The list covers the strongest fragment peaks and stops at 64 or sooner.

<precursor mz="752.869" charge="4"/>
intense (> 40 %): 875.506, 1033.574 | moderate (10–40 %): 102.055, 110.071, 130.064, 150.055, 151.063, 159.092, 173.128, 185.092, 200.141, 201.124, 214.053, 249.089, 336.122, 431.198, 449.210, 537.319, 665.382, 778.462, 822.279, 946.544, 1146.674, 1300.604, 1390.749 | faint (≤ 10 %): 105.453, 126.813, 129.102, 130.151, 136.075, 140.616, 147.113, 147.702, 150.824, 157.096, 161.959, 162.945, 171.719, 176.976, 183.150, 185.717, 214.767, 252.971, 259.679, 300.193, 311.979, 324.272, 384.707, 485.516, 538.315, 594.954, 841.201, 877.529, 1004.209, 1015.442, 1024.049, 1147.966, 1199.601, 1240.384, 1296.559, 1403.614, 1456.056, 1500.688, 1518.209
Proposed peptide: TM[Oxidation]SIVSYNHLGNNDGENLSAPLQFRSK
Posterior probability: 0.90
Other contenders: none
PTMs: oxidation on M2
Calculated mass: 3007.4458 Da
Bonds covered: 11 of 26
Protein match: Inositol-3-phosphate synthase 1 (ISYNA1, Q9NPH2)
Location: 326-352
Organism: Homo sapiens
Residues the ladder does not order: T1-M2, V5-N17, F24-S26
Peak annotations:
mz,ion
102.055,imm. E
110.071,imm. H
129.102,y1-H2O
136.075,imm. Y
147.113,y1
173.128,internal SI-CO
185.092,b2-CH4SO
201.124,internal SI
249.089,b2
300.193,internal SIV
336.122,b3
431.198,b4-H2O
449.210,b4
537.319,y4
665.382,y5
778.462,y6
875.506,y7
946.544,y8
1033.574,y9
1146.674,y10

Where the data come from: In terms of species, the sample is from Homo sapiens. The digest was prepared with trypsin. Fragmentation mode: HCD.